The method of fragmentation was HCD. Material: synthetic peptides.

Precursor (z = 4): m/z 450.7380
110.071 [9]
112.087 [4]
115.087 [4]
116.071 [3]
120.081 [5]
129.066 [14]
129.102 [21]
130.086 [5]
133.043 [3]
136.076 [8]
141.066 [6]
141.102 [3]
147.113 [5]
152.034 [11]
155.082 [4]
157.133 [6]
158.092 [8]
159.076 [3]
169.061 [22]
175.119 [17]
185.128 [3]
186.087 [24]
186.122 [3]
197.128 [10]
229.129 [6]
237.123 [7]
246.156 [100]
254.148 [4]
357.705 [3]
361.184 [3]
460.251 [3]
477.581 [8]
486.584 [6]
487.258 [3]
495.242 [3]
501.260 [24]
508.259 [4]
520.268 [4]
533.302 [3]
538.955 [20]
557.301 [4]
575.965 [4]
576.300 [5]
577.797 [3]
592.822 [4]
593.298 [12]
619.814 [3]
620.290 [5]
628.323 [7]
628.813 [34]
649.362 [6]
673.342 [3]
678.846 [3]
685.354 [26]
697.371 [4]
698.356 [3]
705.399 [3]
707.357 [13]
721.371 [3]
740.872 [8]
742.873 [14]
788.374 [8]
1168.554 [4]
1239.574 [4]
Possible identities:
- GQIAGTTRARPAC[+57.0215]VDAR [0.99]
Monoisotopic mass: 1798.9220 Da
Matched intensity: 56%
Order not shown by the fragments: G1-Q2, G5-R8, A9-R10, P11-C13
Peak assignments:
immonium R-NH3	112.087
int(AG)	129.066
immonium C(cam)	133.043
int(GT-H2O)	141.066
int(IA-CO)	157.133
a2	158.092
int(GT)	159.076
b2-NH3	169.061
y1	175.119
int(IA)	185.128
b2	186.087
y2-NH3	229.129
y2	246.156
y3	361.184
y4	460.251
y13^3	477.581
y14^3	501.260
y9^2	508.259
y15^3	538.955
y10-NH3^2	577.797
y11-NH3^2	628.323
y12-NH3^2	678.846
y13-NH3^2	707.357
y14-NH3^2	742.873
y7	788.374